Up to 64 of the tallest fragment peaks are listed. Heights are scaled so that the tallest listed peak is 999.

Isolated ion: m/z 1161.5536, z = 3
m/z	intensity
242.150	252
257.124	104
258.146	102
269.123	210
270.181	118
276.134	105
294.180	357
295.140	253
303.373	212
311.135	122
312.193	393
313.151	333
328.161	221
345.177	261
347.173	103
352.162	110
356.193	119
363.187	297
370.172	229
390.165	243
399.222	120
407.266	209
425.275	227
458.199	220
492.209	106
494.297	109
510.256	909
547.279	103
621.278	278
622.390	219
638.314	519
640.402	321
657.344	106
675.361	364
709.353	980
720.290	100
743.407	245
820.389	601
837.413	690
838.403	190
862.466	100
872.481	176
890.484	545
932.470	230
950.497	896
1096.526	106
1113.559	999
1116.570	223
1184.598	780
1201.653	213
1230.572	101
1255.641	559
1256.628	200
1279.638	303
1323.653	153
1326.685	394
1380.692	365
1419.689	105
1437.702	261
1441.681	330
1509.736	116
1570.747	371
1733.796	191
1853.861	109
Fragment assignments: 363.19 [y3], 510.26 [y4], 638.31 [y5], 709.35 [y6], 837.41 [y7], 950.50 [y8], 1113.56 [y9], 1184.60 [y10], 1255.64 [y11], 1326.69 [y12], 1441.68 [y13], 1570.75 [y14], 1733.80 [y15], 640.40 [b6], 743.41 [b7], 890.48 [b8], 1116.57 [b10], 1279.64 [b11], 1380.69 [b12], 1437.70 [b13], 345.18 [y3-H2O], 621.28 [y5-NH3], 820.39 [y7-NH3], 932.47 [y8-H2O], 1096.53 [y9-NH3], 622.39 [b6-H2O], 312.19 [b6-NH3^2], 872.48 [b8-H2O], 1419.69 [b13-H2O], 242.15 [internal IQ], 269.12 [internal GPN], 276.13 [internal QF], 295.14 [internal PNT-H2O], 313.15 [internal PNT], 328.16 [internal QAQ], 347.17 [internal AQF], 370.17 [internal TGPN], 390.17 [internal PEY], 399.22 [internal SPLT], 425.28 [internal PLTI], 492.21 [internal QFES]
Interpretation: KSPLTICFPEYTGPNTYEDAAAYIQAQFESK - almost certain, 99%
Modified residues: none; Matched intensity: 80%; Protein: Guanine nucleotide-binding protein G(o) subunit alpha (GNAO1, A0ABI7W0X8); Taxon: Felis catus; Order not fixed by the main ion series: K1-I6, P9-E10, P14-T16, E29-K31

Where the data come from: Taxonomy: Felis catus. Conditions of this sample: material: brain tissue; health: healthy. Protease: trypsin. Fragmentation by HCD; spectra measured on Q Exactive HF.